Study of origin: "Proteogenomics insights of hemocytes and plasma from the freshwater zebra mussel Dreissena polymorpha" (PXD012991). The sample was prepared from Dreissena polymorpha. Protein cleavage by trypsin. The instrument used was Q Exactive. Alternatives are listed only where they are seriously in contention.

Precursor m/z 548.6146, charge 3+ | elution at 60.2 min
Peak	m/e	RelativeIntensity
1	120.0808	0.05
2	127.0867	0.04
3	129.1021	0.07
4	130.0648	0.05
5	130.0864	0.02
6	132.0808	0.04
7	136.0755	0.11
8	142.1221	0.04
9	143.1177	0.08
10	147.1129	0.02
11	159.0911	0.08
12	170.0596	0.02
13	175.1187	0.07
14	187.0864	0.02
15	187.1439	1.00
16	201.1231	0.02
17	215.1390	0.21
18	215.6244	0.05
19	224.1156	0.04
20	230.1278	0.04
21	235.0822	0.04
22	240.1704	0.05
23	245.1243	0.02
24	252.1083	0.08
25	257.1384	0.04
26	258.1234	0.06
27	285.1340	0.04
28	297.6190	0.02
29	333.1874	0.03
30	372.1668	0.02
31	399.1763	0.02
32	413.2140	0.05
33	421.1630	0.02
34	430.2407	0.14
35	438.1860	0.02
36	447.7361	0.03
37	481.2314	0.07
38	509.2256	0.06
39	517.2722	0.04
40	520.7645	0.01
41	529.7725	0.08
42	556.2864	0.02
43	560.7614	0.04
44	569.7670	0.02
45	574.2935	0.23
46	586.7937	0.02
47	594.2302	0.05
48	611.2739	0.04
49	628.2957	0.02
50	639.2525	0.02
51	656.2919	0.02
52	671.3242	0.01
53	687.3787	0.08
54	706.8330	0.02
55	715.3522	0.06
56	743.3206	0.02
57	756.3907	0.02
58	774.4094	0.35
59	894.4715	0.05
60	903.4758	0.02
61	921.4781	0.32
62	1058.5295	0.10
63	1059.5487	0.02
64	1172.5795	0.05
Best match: TLAWNHFSLGSPASR (prob. 99%)
Mods: none | Molecular formula: C74H110N22O21 | Monoisotopic mass: 1642.8216 Da | Error: +0.2 ppm | Bond coverage: 11 of 14 | Protein match: Fibrinogen C-terminal domain-containing protein (DPMN_129865, A0A9D4H1Y3)
Annotated peaks: 120.0808 -> immonium F, 159.0911 -> immonium W, 175.1187 -> y(1), 187.1439 -> a(2), 201.1231 -> int SL, 215.1390 -> b(2), 215.6244 -> y(4)++, 224.1156 -> int NH-CO, 230.1278 -> int AW-CO, 245.1243 -> y(2)-NH3, 252.1083 -> int NH, 257.1384 -> int HF-CO, 258.1234 -> int AW, 285.1340 -> int HF, 333.1874 -> y(3), 372.1668 -> int AWN, 399.1763 -> int NHF, 413.2140 -> y(4)-NH3, 430.2407 -> y(4), 438.1860 -> int WNH, 509.2256 -> int AWNH, 517.2722 -> y(5), 520.7645 -> y(10)-H2O++, 529.7725 -> y(10)++, 556.2864 -> y(6)-H2O, 574.2935 -> y(6), 586.7937 -> y(11)++, 671.3242 -> y(12)-NH3++, 687.3787 -> y(7), 706.8330 -> y(13)-NH3++, 715.3522 -> y(13)++, 774.4094 -> y(8), 903.4758 -> y(9)-H2O, 921.4781 -> y(9), 1058.5295 -> y(10), 1172.5795 -> y(11)